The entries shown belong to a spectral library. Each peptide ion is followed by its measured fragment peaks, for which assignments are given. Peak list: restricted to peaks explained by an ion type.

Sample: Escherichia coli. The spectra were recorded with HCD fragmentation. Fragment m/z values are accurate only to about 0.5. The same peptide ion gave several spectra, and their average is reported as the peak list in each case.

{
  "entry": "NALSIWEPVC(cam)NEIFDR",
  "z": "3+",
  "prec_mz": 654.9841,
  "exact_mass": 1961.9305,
  "ms2": [[386.21, 14, "b4"], [499.30, 8, "b5"], [550.32, 34, "y4"], [679.37, 17, "y5"], [793.46, 41, "y6"], [794.43, 26, "y6 isotope"], [796.41, 9, "b7-H2O"], [797.40, 12, "b7-NH3"], [814.43, 18, "b7"], [953.41, 100, "y7"], [954.41, 59, "y7 isotope"], [1132.48, 9, "y9-NH3"], [1149.52, 72, "y9"], [1150.53, 54, "y9 isotope"], [1278.57, 10, "y10"], [1464.60, 5, "y11"]]
}
Conf.: 99%

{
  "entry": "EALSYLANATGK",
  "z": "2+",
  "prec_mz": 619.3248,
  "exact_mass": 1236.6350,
  "ms2": [[201.13, 67, "b2"], [204.14, 18, "y2"], [296.19, 21, "b3-H2O"], [305.29, 26, "y3"], [314.21, 13, "b3"], [376.23, 20, "y4"], [383.25, 27, "b4-H2O"], [473.28, 12, "y5-NH3"], [490.32, 33, "y5"], [554.96, 16, "y11^2+"], [561.33, 86, "y6"], [562.32, 12, "y6 isotope"], [674.45, 96, "y7"], [675.47, 23, "y7 isotope"], [837.51, 66, "y8"], [838.46, 22, "y8 isotope"], [924.51, 100, "y9"], [925.54, 36, "y9 isotope"], [1037.63, 25, "y10"], [1038.56, 12, "y10 isotope"]]
}
Conf.: 99%

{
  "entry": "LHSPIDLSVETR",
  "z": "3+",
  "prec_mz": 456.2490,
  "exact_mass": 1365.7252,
  "ms2": [[251.24, 61, "b2"], [276.20, 67, "y2"], [310.23, 52, "a3"], [320.24, 22, "b3-H2O"], [338.20, 41, "b3"], [405.24, 86, "y3"], [504.32, 60, "y4"], [591.35, 100, "y5"], [592.35, 27, "y5 isotope"], [663.37, 41, "b6"], [704.51, 18, "y6"]]
}
Conf.: 99%